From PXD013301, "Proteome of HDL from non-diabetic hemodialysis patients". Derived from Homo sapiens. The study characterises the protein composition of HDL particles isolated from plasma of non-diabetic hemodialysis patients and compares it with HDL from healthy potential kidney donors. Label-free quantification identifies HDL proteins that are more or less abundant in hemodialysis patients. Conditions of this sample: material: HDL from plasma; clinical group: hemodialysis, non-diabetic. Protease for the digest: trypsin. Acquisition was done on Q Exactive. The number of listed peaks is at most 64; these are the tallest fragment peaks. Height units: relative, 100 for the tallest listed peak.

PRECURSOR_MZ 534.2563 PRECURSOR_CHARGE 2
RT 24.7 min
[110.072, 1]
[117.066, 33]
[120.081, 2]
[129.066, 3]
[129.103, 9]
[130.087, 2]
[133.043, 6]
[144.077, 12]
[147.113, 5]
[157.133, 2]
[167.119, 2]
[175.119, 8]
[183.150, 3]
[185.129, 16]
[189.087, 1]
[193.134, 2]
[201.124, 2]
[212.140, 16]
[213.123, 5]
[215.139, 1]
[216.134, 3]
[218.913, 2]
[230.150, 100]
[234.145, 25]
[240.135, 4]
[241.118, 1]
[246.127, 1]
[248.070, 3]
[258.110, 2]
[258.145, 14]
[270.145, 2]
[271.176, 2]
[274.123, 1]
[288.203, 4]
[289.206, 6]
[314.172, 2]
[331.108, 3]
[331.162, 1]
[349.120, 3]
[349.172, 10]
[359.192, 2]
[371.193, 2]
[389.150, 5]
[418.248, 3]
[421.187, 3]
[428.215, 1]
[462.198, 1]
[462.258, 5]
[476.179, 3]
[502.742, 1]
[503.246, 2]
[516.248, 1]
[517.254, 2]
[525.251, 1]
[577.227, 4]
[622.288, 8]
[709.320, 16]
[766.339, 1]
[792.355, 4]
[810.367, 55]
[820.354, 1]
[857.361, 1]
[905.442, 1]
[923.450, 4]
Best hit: [Carbamidomethyl]-SLTSC[Carbamidomethyl]LDSK
Certainty: more likely than not, 80%
Runners-up: something unlisted [less likely, 20%]
Observed mass: 1066.498 Da
Assignments: 147.113 y1, 234.145 y2, 349.172 y3, 462.258 y4, 622.288 y5, 709.320 y6, 810.367 y7, 923.450 y8, 258.145 b2, 359.192 b3, 129.103 y1-H2O, 130.087 y1-NH3, 216.134 y2-H2O, 331.162 y3-H2O, 792.355 y7-H2O, 905.442 y8-H2O, 240.135 b2-H2O, 428.215 b4-H2O, 117.066 a1, 230.150 a2, 525.251 parent-H2O²⁺, 189.087 TS internal, 215.139 LT internal, 246.127 C[Carbamidomethyl]L-CO internal, 248.070 SC[Carbamidomethyl] internal, 274.123 C[Carbamidomethyl]L internal, 331.108 TSC[Carbamidomethyl]-H2O internal, 349.120 TSC[Carbamidomethyl] internal, 389.150 C[Carbamidomethyl]LD internal, 462.198 LTSC[Carbamidomethyl] internal, 476.179 SC[Carbamidomethyl]LD internal, 133.043 immonium C(cam)